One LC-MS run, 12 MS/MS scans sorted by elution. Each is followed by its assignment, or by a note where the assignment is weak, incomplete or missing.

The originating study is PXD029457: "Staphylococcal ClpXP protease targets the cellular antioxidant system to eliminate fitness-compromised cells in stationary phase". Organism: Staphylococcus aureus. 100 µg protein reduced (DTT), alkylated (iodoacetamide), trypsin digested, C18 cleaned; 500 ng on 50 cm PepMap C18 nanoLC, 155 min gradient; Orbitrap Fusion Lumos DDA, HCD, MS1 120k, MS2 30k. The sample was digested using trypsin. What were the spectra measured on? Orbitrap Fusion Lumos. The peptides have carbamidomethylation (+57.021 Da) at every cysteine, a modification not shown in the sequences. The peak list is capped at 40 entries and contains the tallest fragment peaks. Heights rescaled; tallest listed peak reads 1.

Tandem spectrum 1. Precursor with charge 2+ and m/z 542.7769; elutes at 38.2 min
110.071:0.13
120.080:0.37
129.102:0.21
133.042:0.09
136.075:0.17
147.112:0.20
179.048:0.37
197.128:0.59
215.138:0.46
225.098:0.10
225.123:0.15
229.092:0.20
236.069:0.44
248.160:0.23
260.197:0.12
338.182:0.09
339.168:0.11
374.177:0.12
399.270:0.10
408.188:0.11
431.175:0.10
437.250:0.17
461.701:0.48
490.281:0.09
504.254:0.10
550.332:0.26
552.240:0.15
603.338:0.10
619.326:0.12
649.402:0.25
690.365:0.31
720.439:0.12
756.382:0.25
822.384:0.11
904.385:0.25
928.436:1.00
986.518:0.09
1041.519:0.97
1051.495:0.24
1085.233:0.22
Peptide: HSIVLVAEGC, 0.99
Ion assignments:
110.071,immonium H
133.042,immonium C(cam)
179.048,y1
225.098,b2
236.069,y2
338.182,b3
437.250,b4
550.332,b5
649.402,b6
720.439,b7

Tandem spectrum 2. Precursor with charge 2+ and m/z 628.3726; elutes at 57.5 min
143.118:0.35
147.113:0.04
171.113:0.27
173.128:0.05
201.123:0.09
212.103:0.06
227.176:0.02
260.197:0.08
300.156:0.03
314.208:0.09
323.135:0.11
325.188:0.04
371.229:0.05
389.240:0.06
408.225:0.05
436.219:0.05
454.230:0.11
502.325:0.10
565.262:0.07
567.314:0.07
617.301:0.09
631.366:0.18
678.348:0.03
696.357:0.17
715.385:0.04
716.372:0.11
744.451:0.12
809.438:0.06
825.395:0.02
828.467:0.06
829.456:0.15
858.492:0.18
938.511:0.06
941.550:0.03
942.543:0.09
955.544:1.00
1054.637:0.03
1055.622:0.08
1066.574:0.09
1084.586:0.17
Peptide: TVLILVN[Deamidated]AQQR, 0.70; alternatively TVLILVNAQ[Deamidated]QR, 0.15; alternatively TVLILVNAQQ[Deamidated]R, 0.15
Localization is not certain.
Ion assignments for the first candidate:
173.128,a2
201.123,b2
314.208,b3
617.301,y5
716.372,y6
829.456,y7
942.543,y8
1055.622,y9

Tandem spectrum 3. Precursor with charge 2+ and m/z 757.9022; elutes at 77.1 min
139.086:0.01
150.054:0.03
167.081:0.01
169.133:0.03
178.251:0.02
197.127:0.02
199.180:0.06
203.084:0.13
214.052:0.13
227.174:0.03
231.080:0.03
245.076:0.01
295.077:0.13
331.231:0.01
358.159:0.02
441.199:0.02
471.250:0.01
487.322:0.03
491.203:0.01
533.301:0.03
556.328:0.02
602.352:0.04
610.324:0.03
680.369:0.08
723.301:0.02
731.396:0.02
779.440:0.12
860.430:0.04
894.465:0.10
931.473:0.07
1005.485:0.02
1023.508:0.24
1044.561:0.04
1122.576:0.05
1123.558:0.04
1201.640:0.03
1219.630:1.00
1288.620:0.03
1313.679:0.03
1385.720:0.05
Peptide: LLEDLAEEN[Deamidated]GVALK, 0.90
Ion assignments:
199.180,a2
227.174,b2
331.231,y3
471.250,b4
487.322,y5
602.352,y6
731.396,y7
860.430,y8
931.473,y9
1044.561,y10
1288.620,y12

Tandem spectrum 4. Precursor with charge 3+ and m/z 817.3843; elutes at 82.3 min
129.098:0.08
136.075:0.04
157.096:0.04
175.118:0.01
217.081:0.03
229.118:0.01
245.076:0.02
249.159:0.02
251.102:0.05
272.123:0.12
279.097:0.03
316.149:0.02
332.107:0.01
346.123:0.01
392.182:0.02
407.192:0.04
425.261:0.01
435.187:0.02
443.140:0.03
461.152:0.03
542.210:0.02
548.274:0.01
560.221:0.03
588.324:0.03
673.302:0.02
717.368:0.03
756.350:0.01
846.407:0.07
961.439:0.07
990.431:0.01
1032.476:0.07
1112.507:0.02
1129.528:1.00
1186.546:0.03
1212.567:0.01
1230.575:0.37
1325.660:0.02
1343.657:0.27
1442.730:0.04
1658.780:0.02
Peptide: GVDYIDESEVLTPADEEYHLR, 0.99
Ion assignments:
136.075,immonium Y
157.096,b2
175.118,y1
217.081,internal ES
229.118,internal ID
245.076,internal DE
251.102,internal DY-CO
272.123,b3
279.097,internal DY
316.149,internal SEV
332.107,internal DES
346.123,internal ESE
392.182,internal DYI
407.192,a4
425.261,y3
435.187,b4
461.152,internal DESE
542.210,internal PADEE
548.274,b5
588.324,y4
717.368,y5
846.407,y6
961.439,y7
1032.476,y8
1112.507,y9-NH3
1129.528,y9
1212.567,y10-H2O
1230.575,y10
1325.660,y11-H2O
1343.657,y11
1442.730,y12

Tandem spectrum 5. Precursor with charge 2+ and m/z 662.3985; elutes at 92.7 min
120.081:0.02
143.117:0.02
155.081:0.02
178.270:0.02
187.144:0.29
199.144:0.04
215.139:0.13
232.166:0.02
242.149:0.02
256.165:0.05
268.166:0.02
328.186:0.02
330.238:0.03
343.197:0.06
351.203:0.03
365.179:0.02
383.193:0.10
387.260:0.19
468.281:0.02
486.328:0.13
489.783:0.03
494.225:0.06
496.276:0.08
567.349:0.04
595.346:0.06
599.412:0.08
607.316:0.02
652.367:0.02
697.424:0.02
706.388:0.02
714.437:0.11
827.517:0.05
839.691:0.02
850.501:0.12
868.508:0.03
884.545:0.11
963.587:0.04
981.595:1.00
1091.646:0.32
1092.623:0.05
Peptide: not identified

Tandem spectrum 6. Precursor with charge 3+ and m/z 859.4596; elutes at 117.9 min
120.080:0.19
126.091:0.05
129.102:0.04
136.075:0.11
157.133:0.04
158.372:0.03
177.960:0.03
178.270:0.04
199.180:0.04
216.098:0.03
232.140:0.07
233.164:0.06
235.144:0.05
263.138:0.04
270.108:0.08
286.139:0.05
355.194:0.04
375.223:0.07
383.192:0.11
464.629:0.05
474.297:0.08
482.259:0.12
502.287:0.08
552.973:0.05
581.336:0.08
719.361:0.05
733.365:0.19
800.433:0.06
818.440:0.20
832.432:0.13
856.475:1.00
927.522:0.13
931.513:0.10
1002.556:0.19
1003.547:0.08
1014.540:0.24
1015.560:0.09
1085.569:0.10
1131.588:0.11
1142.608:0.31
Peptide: YVGTAGK[Acetyl]VIAIDGFGASAPGDLVVEK, 0.40
Ion assignments:
120.080,immonium F
126.091,immonium K(ac)-NH3
129.102,y1-H2O
136.075,immonium Y
216.098,internal GAS
235.144,a2
263.138,b2
270.108,internal PGD
286.139,internal IDG
375.223,y3
383.192,internal PGDL
474.297,y4
482.259,internal PGDLV
719.361,b7
800.433,b8-H2O
818.440,b8
856.475,y8
927.522,y9
931.513,b9
1002.556,b10
1014.540,y10
1085.569,y11
1142.608,y12

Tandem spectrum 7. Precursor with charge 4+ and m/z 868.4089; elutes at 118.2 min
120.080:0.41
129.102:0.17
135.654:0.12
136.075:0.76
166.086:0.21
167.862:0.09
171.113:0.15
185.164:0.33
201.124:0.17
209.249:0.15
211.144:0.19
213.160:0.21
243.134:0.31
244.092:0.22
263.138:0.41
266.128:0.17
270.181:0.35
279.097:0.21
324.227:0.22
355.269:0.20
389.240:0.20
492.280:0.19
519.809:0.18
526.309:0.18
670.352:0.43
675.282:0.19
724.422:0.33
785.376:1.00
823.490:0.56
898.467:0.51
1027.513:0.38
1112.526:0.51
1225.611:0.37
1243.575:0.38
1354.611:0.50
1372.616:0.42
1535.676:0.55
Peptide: LPIIGTEVYDESNEIDFYEDTEIN[Deamidated]GSHIEK, 0.90
Ion assignments:
120.080,immonium F
129.102,y1-H2O
136.075,immonium Y
171.113,internal IG
211.144,b2
243.134,internal EI
244.092,internal NE
263.138,internal VY
279.097,internal YD
324.227,b3
389.240,y3
670.352,y6
724.422,b7
785.376,y7
823.490,b8
898.467,y8
1027.513,y9
1243.575,y11
1354.611,y12-H2O
1372.616,y12
1535.676,y13

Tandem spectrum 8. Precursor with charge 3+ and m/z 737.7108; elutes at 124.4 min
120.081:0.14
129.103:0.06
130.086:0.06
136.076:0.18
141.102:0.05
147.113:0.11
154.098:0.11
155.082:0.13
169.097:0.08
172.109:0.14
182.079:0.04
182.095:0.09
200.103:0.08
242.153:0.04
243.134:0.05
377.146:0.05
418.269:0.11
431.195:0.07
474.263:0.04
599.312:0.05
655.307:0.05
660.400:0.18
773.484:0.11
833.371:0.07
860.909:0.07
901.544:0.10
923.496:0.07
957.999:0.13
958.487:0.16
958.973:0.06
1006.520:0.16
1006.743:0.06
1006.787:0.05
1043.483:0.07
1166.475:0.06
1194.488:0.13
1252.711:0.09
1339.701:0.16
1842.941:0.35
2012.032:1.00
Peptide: QAPAFDELSTEVQILETGIK with a sodium ion in place of a proton (+21.982 Da); the site is not settled, 0.40
Ion assignments:
120.081,immonium F
129.103,y1-H2O
130.086,y1-NH3
141.102,internal AP-CO
147.113,y1
169.097,internal AP
172.109,a2
182.095,b2-H2O
200.103,b2
242.153,internal QI
243.134,internal EL
418.269,y4
431.195,internal PAFD
660.400,y6
773.484,y7
901.544,y8
957.999,y17++
1006.520,y18++
1043.483,b10-NH3
1194.488,b11-NH3
1339.701,y12
2012.032,y18

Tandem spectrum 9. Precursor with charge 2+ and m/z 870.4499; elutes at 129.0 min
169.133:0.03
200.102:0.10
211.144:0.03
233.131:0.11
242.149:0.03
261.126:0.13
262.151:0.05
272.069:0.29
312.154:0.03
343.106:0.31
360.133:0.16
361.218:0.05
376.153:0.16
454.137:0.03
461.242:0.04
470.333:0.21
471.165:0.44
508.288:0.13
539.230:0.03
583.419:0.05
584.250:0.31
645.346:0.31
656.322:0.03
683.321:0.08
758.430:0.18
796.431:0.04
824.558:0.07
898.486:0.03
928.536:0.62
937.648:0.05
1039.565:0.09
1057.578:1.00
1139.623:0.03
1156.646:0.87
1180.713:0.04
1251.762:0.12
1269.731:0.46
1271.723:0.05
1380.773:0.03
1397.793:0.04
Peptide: CQ[Ammonia-loss]AQLVEGLIHFVSR, 0.65; alternatively CQAQ[Ammonia-loss]LVEGLIHFVSR, 0.10
Localization is not certain.
Ion assignments for the first candidate:
200.102,internal AQ
242.149,internal QL
262.151,y2
272.069,b2
343.106,b3
361.218,y3
454.137,b4-NH3
471.165,b4
508.288,y4
584.250,b5
645.346,y5
683.321,b6
758.430,y6
928.536,y8
1039.565,y9-H2O
1057.578,y9
1139.623,y10-NH3
1156.646,y10
1269.731,y11
1380.773,y12-NH3
1397.793,y12

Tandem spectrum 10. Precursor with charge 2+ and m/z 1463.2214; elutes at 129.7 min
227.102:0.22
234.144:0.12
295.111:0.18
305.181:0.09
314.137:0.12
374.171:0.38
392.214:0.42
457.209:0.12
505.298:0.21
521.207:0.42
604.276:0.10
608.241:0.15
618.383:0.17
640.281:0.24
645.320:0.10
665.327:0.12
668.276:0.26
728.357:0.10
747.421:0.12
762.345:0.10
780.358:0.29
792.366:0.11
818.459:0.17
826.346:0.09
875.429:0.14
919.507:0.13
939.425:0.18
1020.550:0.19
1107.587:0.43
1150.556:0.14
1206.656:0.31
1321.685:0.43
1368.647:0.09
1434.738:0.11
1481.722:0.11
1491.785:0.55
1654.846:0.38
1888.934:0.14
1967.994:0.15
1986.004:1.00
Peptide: IASPEFM[Oxidation]FPSFYGIDVSTTAELISASK as its M+1 isotope, 0.99
Ion assignments:
227.102,internal PE
234.144,y2
295.111,internal FM[Oxidation]
305.181,y3
314.137,internal SPE
374.171,internal PEF
392.214,y4
505.298,y5
521.207,internal PEFM[Oxidation]
618.383,y6
645.320,b6
665.327,internal PSFYGI
668.276,internal PEFM[Oxidation]F
728.357,b7-CH4SO
747.421,y7
792.366,b7
818.459,y8
875.429,b8-CH4SO
919.507,y9
939.425,b8
1020.550,y10
1107.587,y11
1206.656,y12
1321.685,y13
1491.785,y15
1654.846,y16
1888.934,y18
1967.994,y19-H2O
1986.004,y19

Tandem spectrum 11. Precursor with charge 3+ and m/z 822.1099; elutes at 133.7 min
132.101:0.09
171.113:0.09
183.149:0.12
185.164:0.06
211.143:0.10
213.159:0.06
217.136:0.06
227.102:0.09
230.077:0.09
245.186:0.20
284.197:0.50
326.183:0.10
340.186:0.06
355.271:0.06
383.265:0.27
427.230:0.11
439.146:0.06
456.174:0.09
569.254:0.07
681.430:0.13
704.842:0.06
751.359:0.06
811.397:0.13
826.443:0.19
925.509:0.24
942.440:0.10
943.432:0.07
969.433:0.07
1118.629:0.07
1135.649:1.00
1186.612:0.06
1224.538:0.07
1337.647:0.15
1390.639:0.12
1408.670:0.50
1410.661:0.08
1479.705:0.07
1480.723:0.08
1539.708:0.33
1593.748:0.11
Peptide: GILVINAPDGNTISATEHTLAMLL, 0.90
Ion assignments:
132.101,y1
171.113,b2
245.186,y2
284.197,b3
355.271,a4
383.265,b4
681.430,b7
1186.612,y11

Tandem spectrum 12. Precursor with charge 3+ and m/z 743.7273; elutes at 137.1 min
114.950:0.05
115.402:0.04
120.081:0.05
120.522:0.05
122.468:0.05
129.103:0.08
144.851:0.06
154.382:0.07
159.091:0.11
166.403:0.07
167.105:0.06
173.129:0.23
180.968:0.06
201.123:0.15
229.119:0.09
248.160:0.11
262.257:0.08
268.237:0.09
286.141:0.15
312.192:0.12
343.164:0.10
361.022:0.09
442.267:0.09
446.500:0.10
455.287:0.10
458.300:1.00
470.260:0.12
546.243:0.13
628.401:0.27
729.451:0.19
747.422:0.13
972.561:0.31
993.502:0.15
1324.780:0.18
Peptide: SLSEEDIAEVIAGWTGIPLTK, 0.90
Ion assignments:
129.103,y1-H2O
159.091,immonium W
173.129,a2
201.123,b2
229.119,internal DI
248.160,y2
312.192,internal PLT
458.300,y4
546.243,b5
628.401,y6
729.451,y7
972.561,y9